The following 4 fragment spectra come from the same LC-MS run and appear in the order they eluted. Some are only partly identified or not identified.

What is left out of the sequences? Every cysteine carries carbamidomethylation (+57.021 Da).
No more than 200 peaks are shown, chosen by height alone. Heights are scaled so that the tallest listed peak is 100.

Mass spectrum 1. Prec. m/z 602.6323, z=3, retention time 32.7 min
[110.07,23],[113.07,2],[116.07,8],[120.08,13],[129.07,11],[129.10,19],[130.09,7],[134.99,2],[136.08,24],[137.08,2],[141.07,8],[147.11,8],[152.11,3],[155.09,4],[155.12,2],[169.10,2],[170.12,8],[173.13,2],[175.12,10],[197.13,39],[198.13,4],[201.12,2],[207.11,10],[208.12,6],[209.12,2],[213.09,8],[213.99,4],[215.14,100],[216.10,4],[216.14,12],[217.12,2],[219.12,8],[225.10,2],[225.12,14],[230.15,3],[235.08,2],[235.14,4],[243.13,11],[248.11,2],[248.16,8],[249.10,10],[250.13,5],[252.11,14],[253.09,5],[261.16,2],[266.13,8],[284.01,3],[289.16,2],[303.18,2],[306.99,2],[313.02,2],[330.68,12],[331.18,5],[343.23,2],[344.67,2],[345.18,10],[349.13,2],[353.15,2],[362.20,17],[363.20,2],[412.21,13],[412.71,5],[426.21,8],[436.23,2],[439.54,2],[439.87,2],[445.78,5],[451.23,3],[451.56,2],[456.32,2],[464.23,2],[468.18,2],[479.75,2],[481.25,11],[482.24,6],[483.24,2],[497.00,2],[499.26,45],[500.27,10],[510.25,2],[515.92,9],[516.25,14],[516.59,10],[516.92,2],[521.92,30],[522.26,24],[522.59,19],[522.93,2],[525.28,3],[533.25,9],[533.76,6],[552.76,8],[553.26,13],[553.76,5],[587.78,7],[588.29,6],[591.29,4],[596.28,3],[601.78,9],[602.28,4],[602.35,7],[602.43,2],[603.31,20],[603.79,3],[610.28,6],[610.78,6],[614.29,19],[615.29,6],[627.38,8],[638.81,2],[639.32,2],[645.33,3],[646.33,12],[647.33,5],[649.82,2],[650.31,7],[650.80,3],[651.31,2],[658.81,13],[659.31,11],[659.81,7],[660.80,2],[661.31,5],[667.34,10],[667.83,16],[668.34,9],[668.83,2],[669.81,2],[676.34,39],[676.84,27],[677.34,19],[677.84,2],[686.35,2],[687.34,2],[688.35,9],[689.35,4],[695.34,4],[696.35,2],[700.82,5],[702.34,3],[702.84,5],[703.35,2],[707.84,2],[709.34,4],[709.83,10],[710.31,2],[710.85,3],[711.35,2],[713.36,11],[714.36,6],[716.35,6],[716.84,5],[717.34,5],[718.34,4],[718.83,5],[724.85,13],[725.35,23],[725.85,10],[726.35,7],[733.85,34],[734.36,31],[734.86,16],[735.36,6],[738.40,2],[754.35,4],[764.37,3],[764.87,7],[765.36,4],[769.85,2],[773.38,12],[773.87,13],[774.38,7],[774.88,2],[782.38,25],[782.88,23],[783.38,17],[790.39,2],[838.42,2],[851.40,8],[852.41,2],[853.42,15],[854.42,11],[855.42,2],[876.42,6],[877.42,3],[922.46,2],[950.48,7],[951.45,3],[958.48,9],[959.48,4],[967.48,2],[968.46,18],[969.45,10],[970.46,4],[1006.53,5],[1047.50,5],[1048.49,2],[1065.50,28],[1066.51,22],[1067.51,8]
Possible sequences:
  ELPN(+0.98)GRVYYVDHNTK (0.99)
Annotated peaks: immonium H (110.07), y2-NH3^2 (116.07), y1-H2O (129.10), y1-NH3 (130.09), immonium Y (136.08), immonium Y M+1 (137.08), y1 (147.11), PN(+0.98) internal (213.09), a2 (215.14), NT internal (216.10), a2 M+1 (216.14), b2-H2O (225.12), y2-H2O (230.15), b2 (243.13), y2 (248.16), y4^2 (250.13), HN internal (252.11), DH internal (253.09), y3-NH3 (345.18), HNT internal (353.15), y3 (362.20), y3 M+1 (363.20), PN(+0.98)GR internal (426.21), DHNT internal (468.18), y4-H2O (481.25), y4-NH3 (482.24), y4-NH3 M+1 (483.24), y4 (499.26), y4 M+1 (500.27), y13^3 (521.92), y13^3 M+1 (522.26), y13^3 M+2 (522.59), y13^3 M+3 (522.93), PN(+0.98)GRV internal (525.28), y5-H2O (596.28), y5 (614.29), y5 M+1 (615.29), y10-NH3^2 (639.32), y11-H2O^2 (667.34), y11-NH3^2 (667.83), y11-NH3^2 M+1 (668.34), y11^2 (676.34), y11^2 M+1 (676.84), y11^2 M+2 (677.34), y11^2 M+3 (677.84), PN(+0.98)GRVY internal (688.35), PN(+0.98)GRVY internal M+1 (689.35), y6-H2O (695.34), y6-H2O M+1 (696.35), y6 (713.36), y6 M+1 (714.36), y12-H2O^2 (724.85), y12^2 (733.85), y12^2 M+1 (734.36), y12^2 M+2 (734.86), y12^2 M+3 (735.36), y13-H2O^2 (773.38), y13-NH3^2 (773.87), y13-NH3^2 M+1 (774.38), y13-NH3^2 M+2 (774.88), y13^2 (782.38), y13^2 M+1 (782.88), y13^2 M+2 (783.38), y7 (876.42), y7 M+1 (877.42)

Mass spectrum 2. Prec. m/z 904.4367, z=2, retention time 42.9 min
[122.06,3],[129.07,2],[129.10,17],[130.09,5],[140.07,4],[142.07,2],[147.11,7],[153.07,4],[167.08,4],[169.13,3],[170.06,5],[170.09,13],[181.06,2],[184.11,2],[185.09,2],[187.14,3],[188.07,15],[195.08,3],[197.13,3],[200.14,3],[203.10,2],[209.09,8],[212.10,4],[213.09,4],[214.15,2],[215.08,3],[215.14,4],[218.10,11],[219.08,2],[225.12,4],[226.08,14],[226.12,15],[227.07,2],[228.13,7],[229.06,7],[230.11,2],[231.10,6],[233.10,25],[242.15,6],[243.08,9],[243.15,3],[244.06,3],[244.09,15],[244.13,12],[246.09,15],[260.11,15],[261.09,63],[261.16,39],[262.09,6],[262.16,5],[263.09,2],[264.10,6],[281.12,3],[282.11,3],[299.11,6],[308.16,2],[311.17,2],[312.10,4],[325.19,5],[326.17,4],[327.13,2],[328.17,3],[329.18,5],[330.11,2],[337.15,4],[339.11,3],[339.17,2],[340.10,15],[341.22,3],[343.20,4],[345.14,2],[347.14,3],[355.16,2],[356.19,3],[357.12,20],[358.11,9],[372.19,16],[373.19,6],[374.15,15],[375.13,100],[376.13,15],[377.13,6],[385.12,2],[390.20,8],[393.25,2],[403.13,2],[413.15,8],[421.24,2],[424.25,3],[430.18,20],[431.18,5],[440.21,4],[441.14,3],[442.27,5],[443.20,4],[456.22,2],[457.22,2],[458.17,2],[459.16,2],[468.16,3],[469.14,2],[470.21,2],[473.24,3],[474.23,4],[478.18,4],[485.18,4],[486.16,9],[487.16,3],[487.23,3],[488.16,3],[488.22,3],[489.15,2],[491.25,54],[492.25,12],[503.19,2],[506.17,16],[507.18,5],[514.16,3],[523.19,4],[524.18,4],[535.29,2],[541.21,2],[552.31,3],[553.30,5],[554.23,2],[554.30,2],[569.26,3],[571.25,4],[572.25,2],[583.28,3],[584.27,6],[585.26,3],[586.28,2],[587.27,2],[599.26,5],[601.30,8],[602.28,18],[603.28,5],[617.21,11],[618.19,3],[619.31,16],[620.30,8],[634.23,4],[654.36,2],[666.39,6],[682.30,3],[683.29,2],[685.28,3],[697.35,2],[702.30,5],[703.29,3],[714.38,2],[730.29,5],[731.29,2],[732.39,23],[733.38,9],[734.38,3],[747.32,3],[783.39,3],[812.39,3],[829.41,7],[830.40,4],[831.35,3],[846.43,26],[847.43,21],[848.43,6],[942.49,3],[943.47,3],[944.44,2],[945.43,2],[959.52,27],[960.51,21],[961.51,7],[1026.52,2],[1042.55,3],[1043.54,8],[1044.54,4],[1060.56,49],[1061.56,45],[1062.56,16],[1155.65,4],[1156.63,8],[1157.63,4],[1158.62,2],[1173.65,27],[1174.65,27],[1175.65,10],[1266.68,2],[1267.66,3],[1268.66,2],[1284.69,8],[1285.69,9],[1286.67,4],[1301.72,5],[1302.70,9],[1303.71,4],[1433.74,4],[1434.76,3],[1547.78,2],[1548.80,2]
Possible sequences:
  MENMQLTLNLQTENK as its M+1 isotope (0.70)
  MENMQ(+0.98)LTLNLQTENK (0.20)
Either deamidation, or the instrument picked a heavier isotope.
Annotated peaks, taking the likeliest candidate: y1-H2O (129.10), y1-NH3 (130.09), y1 (147.11), LT-CO internal (187.14), LT-H2O internal (197.13), LN-CO internal (200.14), TE-CO internal (203.10), QT-H2O internal (212.10), TE-H2O internal (213.09), QL-CO internal (214.15), LT internal (215.14), NM-CO internal (218.10), EN-H2O internal (226.08), LN internal (228.13), QT internal (230.11), TE internal (231.10), a2 (233.10), QL internal (242.15), b2-H2O (243.08), y2-H2O (243.15), EN internal (244.09), y2-NH3 (244.13), NM internal (246.09), MQ internal (260.11), b2 (261.09), y2 (261.16), b2 M+1 (262.09), y2 M+1 (262.16), TLN-H2O internal (311.17), QLT-H2O internal (325.19), TEN-H2O internal (327.13), TLN internal (329.18), LNL internal (341.22), QLT internal (343.20), TEN internal (345.14), a3 (347.14), NLQ internal (356.19), b3-H2O (357.12), b3-NH3 (358.11), y3-H2O (372.19), MQL internal (373.19), NMQ internal (374.15), b3 (375.13), y3 (390.20), LTLN internal (442.27), y4-H2O (473.24), a4 (478.18), NMQL internal (487.23), b4-H2O (488.16), b4-NH3 (489.15), y4 (491.25), y4 M+1 (492.25), ENMQ internal (503.19), b4 (506.17), b4 M+1 (507.18), y5-H2O (601.30), y5-NH3 (602.28), y5-NH3 M+1 (603.28), b5-NH3 (617.21), y5 (619.31), b5 (634.23), y6-H2O (714.38), b6-NH3 (730.29), b6-NH3 M+1 (731.29), y6 (732.39), b6 (747.32), y7-NH3 (829.41), b7-NH3 (831.35), y7 (846.43), y7 M+1 (847.43), y7 M+2 (848.43), y8-NH3 (942.49), y8 (959.52), y8 M+1 (960.51), y8 M+2 (961.51), y9-H2O (1042.55), y9-NH3 (1043.54), y9-NH3 M+1 (1044.54), y9 (1060.56), y9 M+1 (1061.56), y9 M+2 (1062.56), y10-NH3 (1156.63), y10-NH3 M+1 (1157.63), y10-NH3 M+2 (1158.62), y10 (1173.65), y10 M+1 (1174.65), y10 M+2 (1175.65), y11-NH3 (1284.69), y11-NH3 M+1 (1285.69), y11 (1301.72)

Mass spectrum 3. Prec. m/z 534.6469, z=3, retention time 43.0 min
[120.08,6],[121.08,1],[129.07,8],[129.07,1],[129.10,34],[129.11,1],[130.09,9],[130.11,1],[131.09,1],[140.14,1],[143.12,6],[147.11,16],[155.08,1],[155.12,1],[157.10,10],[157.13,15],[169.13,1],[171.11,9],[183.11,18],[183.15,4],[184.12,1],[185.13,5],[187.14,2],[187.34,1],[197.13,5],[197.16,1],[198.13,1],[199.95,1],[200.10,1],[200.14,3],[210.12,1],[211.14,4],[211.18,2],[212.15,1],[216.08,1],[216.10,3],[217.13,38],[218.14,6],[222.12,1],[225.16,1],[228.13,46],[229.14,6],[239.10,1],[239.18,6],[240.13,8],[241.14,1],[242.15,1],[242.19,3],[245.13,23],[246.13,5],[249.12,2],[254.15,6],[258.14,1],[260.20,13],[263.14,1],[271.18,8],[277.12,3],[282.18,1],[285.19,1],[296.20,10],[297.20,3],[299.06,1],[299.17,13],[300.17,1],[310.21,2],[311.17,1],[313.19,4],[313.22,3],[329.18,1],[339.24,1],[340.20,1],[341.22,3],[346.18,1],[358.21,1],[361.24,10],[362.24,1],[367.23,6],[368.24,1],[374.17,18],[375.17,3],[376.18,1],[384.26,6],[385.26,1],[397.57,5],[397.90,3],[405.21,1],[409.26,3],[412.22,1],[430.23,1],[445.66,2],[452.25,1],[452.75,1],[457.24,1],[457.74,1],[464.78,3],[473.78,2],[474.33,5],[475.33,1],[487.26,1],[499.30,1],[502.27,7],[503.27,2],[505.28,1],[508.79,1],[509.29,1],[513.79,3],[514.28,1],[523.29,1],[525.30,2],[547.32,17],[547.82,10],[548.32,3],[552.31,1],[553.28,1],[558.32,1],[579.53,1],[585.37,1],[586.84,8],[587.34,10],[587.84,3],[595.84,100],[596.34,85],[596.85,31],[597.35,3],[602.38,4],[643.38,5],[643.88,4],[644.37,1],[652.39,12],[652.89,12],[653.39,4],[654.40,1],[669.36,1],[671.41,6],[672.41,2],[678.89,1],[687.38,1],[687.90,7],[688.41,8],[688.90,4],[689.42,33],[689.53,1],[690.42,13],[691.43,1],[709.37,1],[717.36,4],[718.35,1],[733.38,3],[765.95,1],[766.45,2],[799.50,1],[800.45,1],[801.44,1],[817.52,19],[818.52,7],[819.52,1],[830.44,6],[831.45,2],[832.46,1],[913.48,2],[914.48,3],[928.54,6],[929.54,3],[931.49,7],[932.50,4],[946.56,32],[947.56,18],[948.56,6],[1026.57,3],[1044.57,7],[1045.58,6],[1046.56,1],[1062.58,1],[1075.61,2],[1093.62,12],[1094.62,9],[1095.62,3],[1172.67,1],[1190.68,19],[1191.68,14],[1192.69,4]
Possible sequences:
  AGVALPFEKSQLTLK (0.99)
Annotated peaks: immonium F (120.08), immonium F M+1 (121.08), b2 (129.07), y1-H2O (129.10), y1-NH3 (130.09), y1-H2O M+1 (130.11), y1-NH3 M+1 (131.09), VA-CO internal (143.12), y1 (147.11), GV internal (157.10), AL-CO internal (157.13), VA internal (171.11), LP-CO internal (183.15), AL internal (185.13), a3 (200.14), b3-H2O (210.12), LP internal (211.14), LP internal M+1 (212.15), SQ internal (216.10), PF-CO internal (217.13), PF-CO internal M+1 (218.14), b3 (228.13), b3 M+1 (229.14), EK-H2O internal (240.13), EK-H2O internal M+1 (241.14), QL internal (242.15), y2-H2O (242.19), PF internal (245.13), PF internal M+1 (246.13), FE-CO internal (249.12), EK internal (258.14), y2 (260.20), a4 (271.18), FE internal (277.12), ALP internal (282.18), b4 (299.17), b4 M+1 (300.17), SQL internal (329.18), GVAL internal (341.22), LPF internal (358.21), y3 (361.24), y3 M+1 (362.24), PFE internal (374.17), PFE internal M+1 (375.17), PFE internal M+2 (376.18), y7^2 (409.26), SQLT internal (430.23), y8-H2O^2 (464.78), y8^2 (473.78), y4 (474.33), y4 M+1 (475.33), LPFE internal (487.26), PFEK internal (502.27), PFEK internal M+1 (503.27), y9^2 (547.32), y9^2 M+1 (547.82), y9^2 M+2 (548.32), y5-NH3 (585.37), y10-H2O^2 (586.84), y10-H2O^2 M+1 (587.34), y10-H2O^2 M+2 (587.84), y10^2 (595.84), y10^2 M+1 (596.34), y10^2 M+2 (596.85), y10^2 M+3 (597.35), y5 (602.38), y11-H2O^2 (643.38), y11-H2O^2 M+1 (643.88), y11^2 (652.39), y11^2 M+1 (652.89), y11^2 M+2 (653.39), y6-H2O (671.41), y6-H2O M+1 (672.41), y12-H2O^2 (678.89), y12^2 (687.90), y12^2 M+1 (688.41), y12^2 M+2 (688.90), y6 (689.42), y6 M+1 (690.42), y6 M+2 (691.43), PFEKSQ internal (717.36), y14^2 (765.95), y14^2 M+1 (766.45), y7-H2O (799.50), y7 (817.52), y7 M+1 (818.52), y7 M+2 (819.52), y8-H2O (928.54), y8-H2O M+1 (929.54), y8 (946.56), y8 M+1 (947.56), y8 M+2 (948.56), y9-H2O (1075.61), y9 (1093.62), y9 M+1 (1094.62), y9 M+2 (1095.62), y10-H2O (1172.67), y10 (1190.68), y10 M+1 (1191.68), y10 M+2 (1192.69)

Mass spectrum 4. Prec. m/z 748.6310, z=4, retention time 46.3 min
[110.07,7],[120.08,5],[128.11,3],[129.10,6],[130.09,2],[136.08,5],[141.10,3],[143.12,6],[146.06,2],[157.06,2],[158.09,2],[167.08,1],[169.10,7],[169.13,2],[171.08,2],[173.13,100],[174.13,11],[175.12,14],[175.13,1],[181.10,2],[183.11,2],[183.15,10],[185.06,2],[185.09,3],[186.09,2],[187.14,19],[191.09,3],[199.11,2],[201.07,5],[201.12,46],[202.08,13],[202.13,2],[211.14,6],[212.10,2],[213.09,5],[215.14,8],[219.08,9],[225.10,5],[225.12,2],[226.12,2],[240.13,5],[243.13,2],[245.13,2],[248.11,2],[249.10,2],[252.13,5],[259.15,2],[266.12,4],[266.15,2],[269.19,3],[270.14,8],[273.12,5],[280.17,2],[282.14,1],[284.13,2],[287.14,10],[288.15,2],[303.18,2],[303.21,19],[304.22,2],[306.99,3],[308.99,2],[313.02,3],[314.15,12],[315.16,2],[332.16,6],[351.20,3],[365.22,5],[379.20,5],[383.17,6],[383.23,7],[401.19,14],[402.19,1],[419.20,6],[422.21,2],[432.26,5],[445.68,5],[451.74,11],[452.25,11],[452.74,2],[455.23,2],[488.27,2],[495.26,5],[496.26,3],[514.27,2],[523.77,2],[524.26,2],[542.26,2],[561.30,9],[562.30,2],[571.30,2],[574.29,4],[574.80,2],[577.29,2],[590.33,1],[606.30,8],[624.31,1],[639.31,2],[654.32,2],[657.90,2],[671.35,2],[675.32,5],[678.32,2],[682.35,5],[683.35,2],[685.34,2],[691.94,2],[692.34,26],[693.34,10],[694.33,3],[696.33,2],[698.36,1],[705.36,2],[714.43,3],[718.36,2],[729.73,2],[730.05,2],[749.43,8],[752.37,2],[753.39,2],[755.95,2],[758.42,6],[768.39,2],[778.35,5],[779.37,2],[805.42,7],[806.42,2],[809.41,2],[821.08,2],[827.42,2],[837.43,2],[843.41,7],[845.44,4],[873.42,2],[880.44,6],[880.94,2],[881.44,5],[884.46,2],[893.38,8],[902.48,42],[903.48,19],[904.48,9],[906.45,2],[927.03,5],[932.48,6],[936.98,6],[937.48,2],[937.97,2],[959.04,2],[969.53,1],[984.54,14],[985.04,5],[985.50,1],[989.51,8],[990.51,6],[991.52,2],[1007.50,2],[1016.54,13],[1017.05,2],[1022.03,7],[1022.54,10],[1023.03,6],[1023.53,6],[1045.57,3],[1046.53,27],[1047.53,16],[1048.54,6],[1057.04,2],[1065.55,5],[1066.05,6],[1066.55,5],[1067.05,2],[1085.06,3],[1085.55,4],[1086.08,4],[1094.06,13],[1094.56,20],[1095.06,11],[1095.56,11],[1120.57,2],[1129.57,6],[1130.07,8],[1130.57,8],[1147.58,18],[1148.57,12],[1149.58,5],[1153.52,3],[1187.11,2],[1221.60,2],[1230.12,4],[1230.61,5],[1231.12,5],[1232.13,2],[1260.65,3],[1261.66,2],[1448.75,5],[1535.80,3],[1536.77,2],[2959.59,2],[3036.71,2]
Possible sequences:
  SLMSISNAGSGLLSHSSTLTGSPIMEEKR as its M+1 isotope (0.90)
Annotated peaks: immonium H (110.07), y1-NH3 (158.09), SP-H2O internal (167.08), a2 (173.13), a2 M+1 (174.13), y1 (175.12), b2-H2O (183.11), PI-CO internal (183.15), SP internal (185.09), NA internal (186.09), TL-CO internal (187.14), MS-CO internal (191.09), MS-H2O internal (201.07), b2 (201.12), SN internal (202.08), b2 M+1 (202.13), PI internal (211.14), TL internal (215.14), MS internal (219.08), SH internal (225.10), LM internal (245.13), SIS-H2O internal (270.14), SNA internal (273.12), SIS internal (288.15), y2 (303.21), y2 M+1 (304.22), b3-H2O (314.15), ISN internal (315.16), b3 (332.16), b4-H2O (401.19), b4-H2O M+1 (402.19), b4 (419.20), y3 (432.26), y7^2 (451.74), y8^2 (495.26), b5-H2O (514.27), y9^2 (523.77), y4 (561.30), y10^2 (574.29), y10^2 M+1 (574.80), y5-NH3 (675.32), y5 (692.34), y5 M+1 (693.34), y22^3 (753.39), y14^2 (768.39), y6 (805.42), y6 M+1 (806.42), b9-H2O (843.41), y16^2 (880.44), y16^2 M+1 (880.94), y16^2 M+2 (881.44), y7-H2O (884.46), y7 (902.48), y7 M+1 (903.48), y17^2 (936.98), y17^2 M+1 (937.48), y8 (989.51), y8 M+1 (990.51), y8 M+2 (991.52), y19^2 (1022.03), y19^2 M+1 (1022.54), y19^2 M+2 (1023.03), y19^2 M+3 (1023.53), y9 (1046.53), y9 M+1 (1047.53), y9 M+2 (1048.54), y20-NH3^2 (1057.04), y20^2 (1065.55), y20^2 M+1 (1066.05), y20^2 M+2 (1066.55), y20^2 M+3 (1067.05), y21-H2O^2 (1085.06), y21-NH3^2 (1085.55), y21^2 (1094.06), y21^2 M+1 (1094.56), y21^2 M+2 (1095.06), y21^2 M+3 (1095.56), y22-H2O^2 (1120.57), y22^2 (1129.57), y22^2 M+1 (1130.07), y22^2 M+2 (1130.57), y10 (1147.58), y24-NH3^2 (1221.60), y24^2 (1230.12), y24^2 M+1 (1230.61), y24^2 M+2 (1231.12), y13 (1448.75)

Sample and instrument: The sample material stems from Homo sapiens. Proteolysis was carried out with trypsin. Fragmentation mode: HCD.